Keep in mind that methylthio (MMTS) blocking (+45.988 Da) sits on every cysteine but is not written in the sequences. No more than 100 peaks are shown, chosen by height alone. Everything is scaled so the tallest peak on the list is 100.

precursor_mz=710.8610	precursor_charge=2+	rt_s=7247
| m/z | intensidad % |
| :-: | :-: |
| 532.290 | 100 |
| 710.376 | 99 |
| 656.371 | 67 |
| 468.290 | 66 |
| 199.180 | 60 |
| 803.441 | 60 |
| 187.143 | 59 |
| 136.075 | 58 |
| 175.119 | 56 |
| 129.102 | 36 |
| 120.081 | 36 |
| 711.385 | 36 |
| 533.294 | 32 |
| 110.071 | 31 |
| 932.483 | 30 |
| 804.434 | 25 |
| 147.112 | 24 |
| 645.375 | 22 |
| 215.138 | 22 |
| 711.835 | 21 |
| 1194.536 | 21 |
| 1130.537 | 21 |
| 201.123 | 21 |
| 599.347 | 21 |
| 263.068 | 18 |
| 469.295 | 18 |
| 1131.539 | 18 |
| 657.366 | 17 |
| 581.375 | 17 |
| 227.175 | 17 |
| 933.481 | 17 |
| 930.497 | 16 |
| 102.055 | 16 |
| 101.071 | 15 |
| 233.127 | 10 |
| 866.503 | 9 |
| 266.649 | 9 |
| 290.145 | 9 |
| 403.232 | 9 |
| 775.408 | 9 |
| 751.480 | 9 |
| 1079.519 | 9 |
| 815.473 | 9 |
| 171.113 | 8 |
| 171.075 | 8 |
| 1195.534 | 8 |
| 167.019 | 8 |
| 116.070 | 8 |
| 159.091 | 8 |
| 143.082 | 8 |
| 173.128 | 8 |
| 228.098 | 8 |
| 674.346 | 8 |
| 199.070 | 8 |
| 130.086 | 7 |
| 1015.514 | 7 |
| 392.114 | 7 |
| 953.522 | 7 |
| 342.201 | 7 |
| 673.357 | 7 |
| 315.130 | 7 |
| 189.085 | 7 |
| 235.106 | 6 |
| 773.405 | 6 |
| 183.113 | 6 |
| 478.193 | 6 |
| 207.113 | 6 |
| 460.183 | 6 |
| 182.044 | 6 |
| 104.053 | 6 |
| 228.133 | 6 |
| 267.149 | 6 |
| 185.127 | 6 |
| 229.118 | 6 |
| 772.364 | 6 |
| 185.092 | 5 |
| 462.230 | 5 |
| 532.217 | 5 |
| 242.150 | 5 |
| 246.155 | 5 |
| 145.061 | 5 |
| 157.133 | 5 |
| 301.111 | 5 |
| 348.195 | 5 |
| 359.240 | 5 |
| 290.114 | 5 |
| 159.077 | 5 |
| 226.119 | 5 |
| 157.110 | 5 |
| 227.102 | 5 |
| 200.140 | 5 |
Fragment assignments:
175.119: y_1+ +R
290.145: y_2+ +D
403.232: y_3+ +L
599.347: y_5+ +PV
656.371: y_6+ +G
803.441: y_7+ +F
932.483: y_8+ +E
1079.519: y_9+ +M[Oxidation]
1194.536: y_10+ +D
227.175: b_2+ +LL
342.201: b_3+ +D
157.110: y_1-H2O+
1015.514: y_9-CH4SO+
199.180: a_2+
392.114: internal-DM[Oxidation]E
102.055: immonium E
104.053: immonium M
120.081: immonium F
933.481: y_8+ isotope
1195.534: y_10+ isotope
Assignment: LLDM[Oxidation]EFGPVLDR - confident, 99%
Modified residues: oxidation on M4
Monoisotopic mass: 1419.7068 Da
Error: +0.5 ppm
Intensity explained: 30%
Backbone bonds with an ion: 9 of 11
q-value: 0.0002
Protein: ATP-dependent rRNA helicase RRP3 (RRP3, P38712)
Organism: Saccharomyces cerevisiae
Measured neutral mass: 1419.707 Da
Order not shown by the fragments: P8-V9

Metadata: Organism(s): Saccharomyces cerevisiae. Experimental condition: material: whole cell lysate, affinity pulldown eluate; medium: YPD; time: mid-exponential phase. The digestion used trypsin. The instrument used was Q Exactive.